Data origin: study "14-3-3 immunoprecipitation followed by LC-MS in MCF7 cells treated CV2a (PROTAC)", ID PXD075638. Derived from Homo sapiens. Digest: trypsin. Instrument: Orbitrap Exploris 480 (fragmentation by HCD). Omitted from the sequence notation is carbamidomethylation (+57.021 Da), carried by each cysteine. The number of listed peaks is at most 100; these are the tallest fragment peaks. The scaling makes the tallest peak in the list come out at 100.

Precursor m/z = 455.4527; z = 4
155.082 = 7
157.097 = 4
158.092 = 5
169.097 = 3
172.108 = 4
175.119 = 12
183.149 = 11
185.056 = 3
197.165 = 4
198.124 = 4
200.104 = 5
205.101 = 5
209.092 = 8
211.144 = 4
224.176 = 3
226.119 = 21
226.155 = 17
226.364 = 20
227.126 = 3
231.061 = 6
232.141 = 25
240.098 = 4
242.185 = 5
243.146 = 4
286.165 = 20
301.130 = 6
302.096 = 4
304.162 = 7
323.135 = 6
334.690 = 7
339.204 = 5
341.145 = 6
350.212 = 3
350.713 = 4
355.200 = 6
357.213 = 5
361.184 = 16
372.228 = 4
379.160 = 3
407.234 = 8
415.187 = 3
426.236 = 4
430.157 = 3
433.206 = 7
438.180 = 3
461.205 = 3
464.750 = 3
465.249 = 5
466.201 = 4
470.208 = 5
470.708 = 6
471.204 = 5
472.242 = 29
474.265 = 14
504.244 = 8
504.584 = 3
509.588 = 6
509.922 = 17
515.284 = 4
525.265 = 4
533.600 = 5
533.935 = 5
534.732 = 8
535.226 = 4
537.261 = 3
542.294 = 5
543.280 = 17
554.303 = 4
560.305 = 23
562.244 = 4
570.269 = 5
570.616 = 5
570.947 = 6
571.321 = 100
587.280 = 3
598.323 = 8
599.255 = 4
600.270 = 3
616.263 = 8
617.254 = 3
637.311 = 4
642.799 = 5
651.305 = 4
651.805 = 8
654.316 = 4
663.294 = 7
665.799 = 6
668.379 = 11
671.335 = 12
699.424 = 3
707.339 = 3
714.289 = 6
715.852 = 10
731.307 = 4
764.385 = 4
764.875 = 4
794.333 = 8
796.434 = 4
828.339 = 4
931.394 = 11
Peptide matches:
1. QQTMVYHHMTEEER | probable
Mods: none | Error: -0.4 ppm | Matched intensity: 14% | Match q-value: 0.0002 | Protein's organism: Homo sapiens | Measured neutral mass: 1817.782 Da
Fragment matches: y1 (175.119), y7 (931.394), y6 (794.333), y8^2+ (534.732), y9^2+ (616.263), y5 (663.294), y2 (304.162), y3 (433.206), y10^2+ (665.799), b3-17 (341.145), b4-18 (471.204), y1-17 (158.092), b5-18 (570.269), y7^2+ (466.201), b2-17 (240.098), y4 (562.244), y11^2+ (731.307)